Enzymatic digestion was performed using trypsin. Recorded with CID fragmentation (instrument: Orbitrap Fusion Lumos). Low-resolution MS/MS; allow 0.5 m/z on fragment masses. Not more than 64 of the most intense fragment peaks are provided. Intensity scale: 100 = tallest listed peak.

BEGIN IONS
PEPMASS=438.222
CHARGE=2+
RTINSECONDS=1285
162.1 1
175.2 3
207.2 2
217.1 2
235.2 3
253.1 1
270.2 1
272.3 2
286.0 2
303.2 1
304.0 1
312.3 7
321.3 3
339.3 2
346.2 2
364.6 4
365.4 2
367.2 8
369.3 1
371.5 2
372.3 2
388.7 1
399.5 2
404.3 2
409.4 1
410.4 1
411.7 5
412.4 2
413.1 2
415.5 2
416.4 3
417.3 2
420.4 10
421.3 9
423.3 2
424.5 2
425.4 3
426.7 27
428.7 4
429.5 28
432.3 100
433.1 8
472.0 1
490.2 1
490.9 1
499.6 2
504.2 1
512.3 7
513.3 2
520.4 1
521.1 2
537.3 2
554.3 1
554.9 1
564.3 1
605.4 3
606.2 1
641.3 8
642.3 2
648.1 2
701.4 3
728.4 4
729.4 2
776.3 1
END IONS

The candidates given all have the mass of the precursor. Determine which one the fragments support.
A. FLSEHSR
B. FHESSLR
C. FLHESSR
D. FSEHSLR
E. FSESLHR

E
Totals of matched b and y ions: 5 for A, 4 for B, 4 for C, 8 for D and 11 for E.

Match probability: 99%
Fragment ions: 175.2: y1+; 207.2: a2+; 217.1: b2-H2O+; 235.2: b2+; 312.3: y2+; 321.3: y5++; 423.3: a4+; 425.4: y3+; 429.5: precursor-H2O++; 512.3: y4+; 513.3: y4+ isotope; 641.3: y5+; 642.3: y5+ isotope; 701.4: b6+; 728.4: y6+; 729.4: y6+ isotope